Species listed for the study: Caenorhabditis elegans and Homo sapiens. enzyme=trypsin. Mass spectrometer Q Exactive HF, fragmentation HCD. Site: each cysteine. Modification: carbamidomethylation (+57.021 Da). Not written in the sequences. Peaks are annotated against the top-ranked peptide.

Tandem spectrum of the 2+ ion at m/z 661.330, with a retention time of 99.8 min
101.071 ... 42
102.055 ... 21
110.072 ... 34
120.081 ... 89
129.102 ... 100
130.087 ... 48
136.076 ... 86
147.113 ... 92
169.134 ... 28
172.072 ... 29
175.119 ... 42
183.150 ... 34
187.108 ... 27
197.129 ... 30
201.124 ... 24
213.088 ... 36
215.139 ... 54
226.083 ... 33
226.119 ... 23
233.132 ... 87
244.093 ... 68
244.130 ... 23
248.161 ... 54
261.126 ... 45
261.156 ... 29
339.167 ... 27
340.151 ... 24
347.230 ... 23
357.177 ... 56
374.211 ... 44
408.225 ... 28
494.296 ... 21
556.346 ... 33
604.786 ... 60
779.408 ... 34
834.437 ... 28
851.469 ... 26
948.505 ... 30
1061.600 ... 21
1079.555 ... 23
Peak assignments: y(1) +K (147.113), y(2) +N (261.156), y(3) +F (408.225), y(11)²⁺ (604.786), y(1)-H2O (129.102), y(1)-NH3 (130.087), y(2)-NH3 (244.130), a(2) (183.150), F immonium (120.081)
Proposed peptides:
- LPDGVM(+15.99)DGIFNK [0.90]
PTMs: oxidation on M6
Monoisotopic mass: 1320.6384 Da
Share of listed intensity explained: 30%
Bonds covered: 4 of 11
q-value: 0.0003
Protein: Coronin-7 (pod-1, K8ESK9)
Observed mass: 1320.645 Da
Residues whose order the peaks leave open: P2-I9